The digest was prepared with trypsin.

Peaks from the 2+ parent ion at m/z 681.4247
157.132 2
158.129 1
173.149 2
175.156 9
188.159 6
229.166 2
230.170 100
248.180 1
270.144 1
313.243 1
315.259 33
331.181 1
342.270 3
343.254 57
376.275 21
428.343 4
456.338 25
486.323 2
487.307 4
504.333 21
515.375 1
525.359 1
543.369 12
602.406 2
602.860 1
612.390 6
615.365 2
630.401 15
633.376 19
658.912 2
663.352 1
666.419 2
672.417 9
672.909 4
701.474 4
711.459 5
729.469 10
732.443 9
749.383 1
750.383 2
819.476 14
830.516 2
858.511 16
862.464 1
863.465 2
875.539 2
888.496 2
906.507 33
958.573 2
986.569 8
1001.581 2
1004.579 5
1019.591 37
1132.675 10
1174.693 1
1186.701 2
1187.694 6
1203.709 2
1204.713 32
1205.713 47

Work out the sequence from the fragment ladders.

The precursor m/z of 681.4247 at charge 2+ translates to a neutral mass of 1360.835 Da.

y series, reading in from the C-terminus, initial value water plus a proton (19.018):
y1 376.275: +357.257 = K(+229.16)
y2 504.333: +128.058 = Q
y3 633.376: +129.043 = E
y4 732.443: +99.067 = V
y5 819.476: +87.033 = S
y6 906.507: +87.031 = S
y7 1019.591: +113.084 = L/I
Whole peptide (MH+) minus the last y ion: 342.25 = L/I with the terminal +229.16

From a start of one proton (1.007), the b ions read from the N-terminal end:
b1 343.254: +342.247 = L/I with the terminal +229.16
b2 456.338: +113.084 = L/I
b3 543.369: +87.031 = S
b4 630.401: +87.032 = S
b5 729.469: +99.068 = V
b6 858.511: +129.042 = E
b7 986.569: +128.058 = Q
Last b ion to MH+ minus water: 357.26 = K(+229.16)

The peptide [TMT6plex]-IISSVEQK[TMT6plex] is the match, with a theoretical mass of 1360.833 Da. The ladders do not distinguish L from I.

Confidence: 0.99
Fragment annotation:
y1	376.275
y2	504.333
y3	633.376
y4	732.443
y5	819.476
y6	906.507
y7	1019.591
b1	343.254
b2	456.338
b3	543.369
b4	630.401
b5	729.469
b6	858.511
b7	986.569
y2-H2O	486.323
y2-NH3	487.307
y3-H2O	615.365
y6-H2O	888.496
y7-H2O	1001.581
b3-H2O	525.359
b4-H2O	612.390
b5-H2O	711.459
a1	315.259
a2	428.343
a3	515.375
a4	602.406
a5	701.474
a6	830.516
a7	958.573
parent-H2O^2	672.417
parent-NH3^2	672.909
tag ion	230.170